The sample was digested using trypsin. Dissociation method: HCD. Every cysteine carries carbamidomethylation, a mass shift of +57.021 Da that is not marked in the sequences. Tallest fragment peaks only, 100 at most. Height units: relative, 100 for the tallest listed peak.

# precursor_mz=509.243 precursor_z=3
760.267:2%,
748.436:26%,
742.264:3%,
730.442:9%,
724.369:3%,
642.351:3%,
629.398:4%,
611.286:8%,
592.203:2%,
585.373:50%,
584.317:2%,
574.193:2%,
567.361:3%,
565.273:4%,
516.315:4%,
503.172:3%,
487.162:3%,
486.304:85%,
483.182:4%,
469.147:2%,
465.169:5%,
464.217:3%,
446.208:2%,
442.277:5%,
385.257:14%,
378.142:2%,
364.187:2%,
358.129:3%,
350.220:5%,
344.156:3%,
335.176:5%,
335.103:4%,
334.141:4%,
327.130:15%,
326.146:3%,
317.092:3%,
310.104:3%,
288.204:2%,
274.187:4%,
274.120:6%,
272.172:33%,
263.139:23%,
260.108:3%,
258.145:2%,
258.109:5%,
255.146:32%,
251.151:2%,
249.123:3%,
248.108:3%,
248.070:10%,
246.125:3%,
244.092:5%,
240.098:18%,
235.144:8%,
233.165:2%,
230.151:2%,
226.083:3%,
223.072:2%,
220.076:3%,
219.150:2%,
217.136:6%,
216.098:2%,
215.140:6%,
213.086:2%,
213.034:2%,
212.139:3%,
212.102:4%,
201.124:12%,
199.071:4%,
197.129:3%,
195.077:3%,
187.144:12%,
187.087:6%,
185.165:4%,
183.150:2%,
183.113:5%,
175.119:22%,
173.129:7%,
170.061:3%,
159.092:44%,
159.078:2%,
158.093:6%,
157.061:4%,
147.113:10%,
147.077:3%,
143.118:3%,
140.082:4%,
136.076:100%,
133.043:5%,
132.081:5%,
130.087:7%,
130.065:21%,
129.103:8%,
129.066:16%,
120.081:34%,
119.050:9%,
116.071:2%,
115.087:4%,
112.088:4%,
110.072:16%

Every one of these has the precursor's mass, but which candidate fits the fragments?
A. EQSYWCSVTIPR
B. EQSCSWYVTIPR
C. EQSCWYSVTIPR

Choice B (EQSCSWYVTIPR). Matched b and y ions stand at 6 for A, 8 for B and 6 for C.

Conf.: very strong, 99%
Peaks accounted for: 112.088 -> Imm-R-NH3, 133.043 -> Imm-C(cam), 136.076 -> Imm-Y, 158.093 -> y1-NH3, 159.092 -> Imm-W, 173.129 -> internal-VT-CO, 175.119 -> y1, 183.113 -> internal-VT-H2O, 187.144 -> internal-TI-CO, 197.129 -> internal-TI-H2O, 201.124 -> internal-VT, 215.140 -> internal-TI, 216.098 -> internal-QS, 220.076 -> internal-SC-CO, 235.144 -> y4-NH3++, 240.098 -> b2-H2O, 246.125 -> internal-SW-CO, 248.070 -> internal-SC, 255.146 -> y2-NH3, 258.109 -> b2, 263.139 -> internal-YV, 272.172 -> y2, 274.120 -> internal-SW, 317.092 -> internal-SCS-H2O, 327.130 -> b3-H2O, 335.103 -> internal-SCS, 364.187 -> internal-YVT, 385.257 -> y3, 486.304 -> y4, 487.162 -> b4-H2O, 567.361 -> y5-H2O, 574.193 -> b5-H2O, 585.373 -> y5, 592.203 -> b5, 748.436 -> y6, 760.267 -> b6-H2O
Likely also present: VLHYASELFEGMK, 3+, precursor 508.59. Ions: 147.113 -> y1, 335.176 -> y3, 350.220 -> b3, 464.217 -> y4, 584.317 -> b5, 611.286 -> y5, 724.369 -> y6